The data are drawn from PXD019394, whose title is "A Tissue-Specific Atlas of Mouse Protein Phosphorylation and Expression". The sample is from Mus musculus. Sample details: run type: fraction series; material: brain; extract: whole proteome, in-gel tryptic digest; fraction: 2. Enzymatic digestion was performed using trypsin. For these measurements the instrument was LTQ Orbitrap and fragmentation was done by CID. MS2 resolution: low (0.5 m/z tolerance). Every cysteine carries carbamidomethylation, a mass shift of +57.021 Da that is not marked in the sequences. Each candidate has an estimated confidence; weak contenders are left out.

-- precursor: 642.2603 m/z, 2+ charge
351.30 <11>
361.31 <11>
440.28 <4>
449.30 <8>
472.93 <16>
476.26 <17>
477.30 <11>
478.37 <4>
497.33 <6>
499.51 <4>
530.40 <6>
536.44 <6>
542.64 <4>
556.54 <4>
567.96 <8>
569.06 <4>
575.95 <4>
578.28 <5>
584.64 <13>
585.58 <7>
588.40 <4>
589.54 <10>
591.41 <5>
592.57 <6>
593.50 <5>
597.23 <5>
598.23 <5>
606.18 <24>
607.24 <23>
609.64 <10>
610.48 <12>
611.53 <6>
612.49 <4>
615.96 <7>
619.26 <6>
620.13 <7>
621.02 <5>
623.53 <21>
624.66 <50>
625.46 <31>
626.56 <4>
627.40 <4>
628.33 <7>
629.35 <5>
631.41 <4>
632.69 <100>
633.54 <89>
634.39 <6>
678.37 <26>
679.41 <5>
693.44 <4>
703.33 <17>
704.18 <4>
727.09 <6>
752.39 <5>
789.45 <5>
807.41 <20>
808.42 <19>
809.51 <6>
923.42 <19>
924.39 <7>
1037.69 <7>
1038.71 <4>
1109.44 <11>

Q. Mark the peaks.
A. y3 361.31 | y4 476.26 | y5 591.41 | y6 678.37 | y7 807.41 | y8++ 472.93 | b4 477.30 | b5 606.18 | b6 693.44 | b7 808.42 | b8 923.42 | b10 1109.44 | y7-H2O 789.45 | b5-H2O 588.40 | a4 449.30 | b4 isotope 478.37 | y6 isotope 679.41 | b7 isotope 809.51 | b8 isotope 924.39

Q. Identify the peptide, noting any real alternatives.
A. (pyro)-QLDHESDDADR
Match confidence: high

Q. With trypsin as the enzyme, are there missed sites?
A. Missed sites: 0.